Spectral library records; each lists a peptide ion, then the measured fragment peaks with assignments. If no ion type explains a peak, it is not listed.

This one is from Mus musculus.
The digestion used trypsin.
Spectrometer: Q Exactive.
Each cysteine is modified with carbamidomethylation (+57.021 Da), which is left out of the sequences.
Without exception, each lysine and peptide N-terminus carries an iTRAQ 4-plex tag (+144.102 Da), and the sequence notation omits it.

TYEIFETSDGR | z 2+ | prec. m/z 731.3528
120.081 6 imm F
136.076 7 imm Y
145.109 20 intact tag
158.092 10 y1-NH3
175.119 17 y1
215.114 8 y2-NH3
218.161 29 a1
232.140 100 y2
246.156 26 b1
265.118 5 internal YE-CO
277.118 6 internal FE
293.113 6 internal YE
330.141 4 y3-NH3
347.167 3 y3
378.165 4 internal FET
381.226 4 a2
409.220 9 b2
434.199 5 y4
510.268 15 a3
518.217 4 y5-NH3
535.247 23 y5
538.263 63 b3
623.352 5 a4
646.281 3 y6-H2O
651.347 22 b4
664.289 11 y6
798.417 7 b5
811.358 33 y7
924.442 27 y8
1035.474 4 y9-H2O
1053.484 18 y9
1216.547 28 y10
Confidence: high

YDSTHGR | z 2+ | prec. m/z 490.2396
110.071 83 imm H
112.087 11 imm R-NH3
145.108 35 intact tag
158.092 26 y1-NH3
175.119 81 y1
195.088 18 internal HG
232.140 28 y2
239.114 17 internal TH
280.177 12 a1
308.172 13 b1
326.145 12 internal STH
352.172 38 y3-NH3
369.200 17 y3
423.199 25 b2
470.248 9 y4
492.219 8 b3-H2O
510.232 13 b3
539.269 8 y5-H2O
540.254 11 y5-NH3
557.278 100 y5
593.271 16 b4-H2O
611.280 10 b4
655.278 9 y6-NH3
672.306 49 y6
Confidence: high

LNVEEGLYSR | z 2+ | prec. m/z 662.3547
136.076 53 imm Y
145.108 62 intact tag
175.119 39 y1
230.198 17 a1
245.124 15 y2-NH3
258.193 21 b1
372.236 44 b2
408.187 19 y3-NH3
443.310 23 a3
471.305 29 b3
595.320 57 y5
600.347 23 b4
724.363 46 y6
786.413 33 b6
835.392 32 y7-H2O
853.405 59 y7
952.474 42 y8
1049.491 24 y9-NH3
1066.516 100 y9
Confidence: high